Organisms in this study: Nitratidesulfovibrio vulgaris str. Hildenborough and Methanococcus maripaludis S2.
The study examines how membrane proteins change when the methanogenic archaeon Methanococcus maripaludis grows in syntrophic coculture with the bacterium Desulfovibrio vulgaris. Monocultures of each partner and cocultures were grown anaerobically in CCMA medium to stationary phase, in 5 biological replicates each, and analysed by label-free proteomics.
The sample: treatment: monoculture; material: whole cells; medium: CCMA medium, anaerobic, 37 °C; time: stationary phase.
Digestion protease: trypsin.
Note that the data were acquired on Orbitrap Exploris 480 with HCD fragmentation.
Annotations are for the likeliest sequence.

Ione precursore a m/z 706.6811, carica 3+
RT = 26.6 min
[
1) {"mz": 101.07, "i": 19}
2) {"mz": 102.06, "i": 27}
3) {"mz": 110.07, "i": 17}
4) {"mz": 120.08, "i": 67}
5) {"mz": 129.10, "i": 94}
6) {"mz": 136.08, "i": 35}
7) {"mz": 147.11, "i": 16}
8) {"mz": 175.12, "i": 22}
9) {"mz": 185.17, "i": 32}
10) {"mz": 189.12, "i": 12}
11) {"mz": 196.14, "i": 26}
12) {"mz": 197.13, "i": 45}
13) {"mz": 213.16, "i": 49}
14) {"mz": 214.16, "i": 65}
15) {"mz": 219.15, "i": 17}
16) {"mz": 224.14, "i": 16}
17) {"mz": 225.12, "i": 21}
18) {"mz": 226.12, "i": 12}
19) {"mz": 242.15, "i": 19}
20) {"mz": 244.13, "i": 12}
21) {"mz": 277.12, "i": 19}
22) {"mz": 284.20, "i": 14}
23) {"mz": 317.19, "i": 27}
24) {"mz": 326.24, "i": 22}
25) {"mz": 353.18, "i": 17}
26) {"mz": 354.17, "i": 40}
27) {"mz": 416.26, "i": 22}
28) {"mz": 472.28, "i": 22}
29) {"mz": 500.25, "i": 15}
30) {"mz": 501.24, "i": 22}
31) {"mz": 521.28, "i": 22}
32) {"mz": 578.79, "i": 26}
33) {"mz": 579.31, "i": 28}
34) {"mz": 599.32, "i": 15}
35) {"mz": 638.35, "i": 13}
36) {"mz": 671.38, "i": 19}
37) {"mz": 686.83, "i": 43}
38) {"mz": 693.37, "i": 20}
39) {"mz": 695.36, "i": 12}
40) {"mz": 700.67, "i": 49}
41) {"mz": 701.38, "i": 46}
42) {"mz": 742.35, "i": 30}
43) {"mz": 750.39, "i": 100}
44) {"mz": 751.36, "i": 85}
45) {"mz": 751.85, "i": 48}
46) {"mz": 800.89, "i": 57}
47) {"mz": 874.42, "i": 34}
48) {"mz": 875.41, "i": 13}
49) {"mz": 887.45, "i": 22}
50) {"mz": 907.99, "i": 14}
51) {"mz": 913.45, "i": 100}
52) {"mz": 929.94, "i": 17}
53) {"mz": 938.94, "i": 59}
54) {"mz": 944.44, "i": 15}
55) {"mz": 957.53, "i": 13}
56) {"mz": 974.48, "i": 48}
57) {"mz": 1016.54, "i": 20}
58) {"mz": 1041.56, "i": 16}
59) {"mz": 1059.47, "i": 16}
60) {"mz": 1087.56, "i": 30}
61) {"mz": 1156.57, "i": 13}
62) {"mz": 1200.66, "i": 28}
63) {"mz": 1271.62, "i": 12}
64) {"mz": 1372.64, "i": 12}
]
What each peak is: 101.07 [a1], 102.06 [immonium E], 120.08 [immonium F], 136.08 [immonium Y], 175.12 [y1], 214.16 [a2], 224.14 [b2-H2O], 225.12 [b2-NH3], 242.15 [b2], 244.13 [internal-DK], 277.12 [internal-EF], 317.19 [y3], 353.18 [b3-H2O], 354.17 [b3-NH3], 416.26 [y4], 500.25 [b4-H2O], 501.24 [b4-NH3], 521.28 [y9^2], 578.79 [y10^2], 599.32 [b5-H2O], 686.83 [y12^2], 693.37 [y6], 700.67 [p-H2O^3], 742.35 [y13-H2O^2], 750.39 [y7], 751.36 [y13^2], 800.89 [y14^2], 874.42 [y15^2], 913.45 [y8], 929.94 [y16-H2O^2], 938.94 [y16^2], 944.44 [b8-H2O], 1041.56 [y9], 1059.47 [b9-H2O], 1156.57 [y10], 1271.62 [y11], 1372.64 [y12]
Best hit: QIEFVETDDKYGNYVAAR - confident, 99%
Monoisotopic mass: 2117.0065 Da
Precursor error: +7.0 ppm
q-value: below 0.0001
From protein: Similar to amino acid ABC transporter substrate-binding protein (MMP0712, Q6LZB7)
Species: Methanococcus maripaludis
Precursor neutral mass: 2117.021 Da